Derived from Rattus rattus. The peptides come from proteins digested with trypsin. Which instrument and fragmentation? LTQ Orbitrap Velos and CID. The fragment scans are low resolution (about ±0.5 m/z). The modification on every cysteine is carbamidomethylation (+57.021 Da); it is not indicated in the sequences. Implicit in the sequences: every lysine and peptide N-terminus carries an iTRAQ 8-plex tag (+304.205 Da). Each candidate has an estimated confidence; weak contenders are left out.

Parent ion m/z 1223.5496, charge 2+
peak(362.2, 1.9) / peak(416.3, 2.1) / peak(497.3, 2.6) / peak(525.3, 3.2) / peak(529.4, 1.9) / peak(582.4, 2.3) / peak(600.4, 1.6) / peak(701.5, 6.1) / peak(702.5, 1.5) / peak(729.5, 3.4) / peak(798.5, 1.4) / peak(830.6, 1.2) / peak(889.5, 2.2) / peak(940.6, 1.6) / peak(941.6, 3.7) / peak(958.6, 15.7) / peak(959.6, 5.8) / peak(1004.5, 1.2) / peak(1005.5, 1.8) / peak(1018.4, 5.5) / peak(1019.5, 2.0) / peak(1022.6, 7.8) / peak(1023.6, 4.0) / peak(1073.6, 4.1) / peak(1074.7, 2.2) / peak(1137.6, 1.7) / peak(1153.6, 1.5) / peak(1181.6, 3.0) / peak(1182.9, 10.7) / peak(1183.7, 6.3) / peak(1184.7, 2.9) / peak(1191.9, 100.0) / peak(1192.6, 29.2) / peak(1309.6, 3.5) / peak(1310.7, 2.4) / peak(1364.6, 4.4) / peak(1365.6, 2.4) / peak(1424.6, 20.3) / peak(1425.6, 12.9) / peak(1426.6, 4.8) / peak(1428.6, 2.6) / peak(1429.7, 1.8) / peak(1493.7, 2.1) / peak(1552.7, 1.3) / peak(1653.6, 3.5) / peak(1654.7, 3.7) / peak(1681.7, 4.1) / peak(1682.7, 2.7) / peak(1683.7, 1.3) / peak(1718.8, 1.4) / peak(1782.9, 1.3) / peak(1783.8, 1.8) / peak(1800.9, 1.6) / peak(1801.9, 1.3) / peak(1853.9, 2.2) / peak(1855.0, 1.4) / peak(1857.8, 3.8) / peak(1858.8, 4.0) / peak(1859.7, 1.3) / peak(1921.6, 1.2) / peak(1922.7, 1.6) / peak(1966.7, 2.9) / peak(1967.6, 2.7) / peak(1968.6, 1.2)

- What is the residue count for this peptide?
  18 residues long.

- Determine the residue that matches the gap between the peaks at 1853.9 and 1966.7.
  The gap is 112.8, which matches leucine or isoleucine (L/I), residue mass 113.1.

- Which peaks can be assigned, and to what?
  1424.6 → b_9
1425.6 → b_9+i
1022.6 → y_9
701.5 → a_4
1018.4 → b_6
1681.7 → b_11
1023.6 → y_9+i
1309.6 → b_8
1653.6 → a_11
729.5 → b_4
525.3 → b_2
1181.6 → b_7
1966.7 → b_14
1682.7 → b_11+i
1967.6 → b_14+i
1428.6 → y_12
497.3 → a_2
1310.7 → b_8+i
582.4 → b_3
1853.9 → b_13
889.5 → b_5
1019.5 → b_6+i
362.2 → b_1
1429.7 → y_12+i
1855.0 → b_13+i
1552.7 → b_10
1004.5 → y_9-H2O

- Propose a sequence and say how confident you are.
  * GYGFCEYQDQETALSAM[Oxidation]R (prob. 99%)

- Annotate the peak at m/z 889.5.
  m/z 889.5 is assigned as b_5, that is, the first 5 residues (GYGFC), charge 1+.

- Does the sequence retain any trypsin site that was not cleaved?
  None present.

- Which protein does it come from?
  Cleavage stimulation factor subunit 2, tau variant (Cstf2t, A0ABK0L6W5, Rattus norvegicus), residues 58 to 75; the same sequence is also encoded elsewhere (other genes: 2).